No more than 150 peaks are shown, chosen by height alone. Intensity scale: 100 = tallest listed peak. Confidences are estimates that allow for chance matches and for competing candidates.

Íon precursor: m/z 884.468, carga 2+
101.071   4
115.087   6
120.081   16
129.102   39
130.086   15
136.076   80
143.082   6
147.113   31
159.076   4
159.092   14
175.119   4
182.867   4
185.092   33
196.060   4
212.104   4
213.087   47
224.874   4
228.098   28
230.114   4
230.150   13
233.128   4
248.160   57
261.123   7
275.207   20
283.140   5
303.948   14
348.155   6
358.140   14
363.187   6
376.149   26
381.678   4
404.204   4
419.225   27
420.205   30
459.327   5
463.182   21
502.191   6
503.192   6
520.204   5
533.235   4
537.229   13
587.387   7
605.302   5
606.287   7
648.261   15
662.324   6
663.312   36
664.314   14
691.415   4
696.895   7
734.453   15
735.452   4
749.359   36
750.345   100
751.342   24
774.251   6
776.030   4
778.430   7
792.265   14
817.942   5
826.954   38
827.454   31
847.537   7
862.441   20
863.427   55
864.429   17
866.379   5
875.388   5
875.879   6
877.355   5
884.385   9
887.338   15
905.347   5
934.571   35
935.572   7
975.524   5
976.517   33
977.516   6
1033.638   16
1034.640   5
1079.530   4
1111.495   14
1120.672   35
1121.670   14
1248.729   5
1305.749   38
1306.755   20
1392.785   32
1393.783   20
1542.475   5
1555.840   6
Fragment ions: y1 +K (147.11); y2 +K (275.21); y4 +AL (459.33); y5 +Q (587.39); y6 +F (734.45); y7 +L (847.54); y8 +S (934.57); y9 +V (1033.64); y10 +S (1120.67); y11 +Q (1248.73); y12 +G (1305.75); y13 +S (1392.79); y13^2 (696.90); y14 +Y (1555.84); y14^2 (778.43); y15^2 +P (826.95); b2 +DP (213.09); b3 +Y (376.15); b4 +S (463.18); b5 +G (520.20); b6 +Q (648.26); y1-18 (129.10); y1-17 (130.09); y15-18^2 (817.94); b3-18 (358.14); b5-18 (502.19); a2 (185.09); a3 (348.16); int PY-28 (233.13); int PY (261.12); int PYSGQ (533.24); imm(Q) (101.07); imm(F) (120.08); imm(Y) (136.08); y6 13C (735.45); y15^2 13C (827.45); y8 13C (935.57); y9 13C (1034.64); y10 13C (1121.67); y12 13C (1306.76); y13 13C (1393.78)
Shortlist:
#1 DPYSGQSVSLFQALKK (confidence 99%)
Theoretical neutral mass: 1766.9203 Da
Matched intensity: 51%
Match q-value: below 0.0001
Observed mass: 1766.921 Da
Order taken from the database: A13-L14

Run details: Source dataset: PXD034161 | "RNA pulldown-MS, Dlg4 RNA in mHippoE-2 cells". This sample is of Mus musculus origin. The study seeks RNA-binding proteins that prefer m6A-modified RNA, using a biotinylated RNA bait from a known m6A site in the Dlg4 (PSD-95) mRNA 3'-UTR. Lysates of a mouse hippocampal cell line were pulled down with m6A-RNA, unmodified A-RNA or no RNA, and the eluates were compared by proteomics. Cleavage enzyme: trypsin. The instrument in this experiment was Q Exactive HF.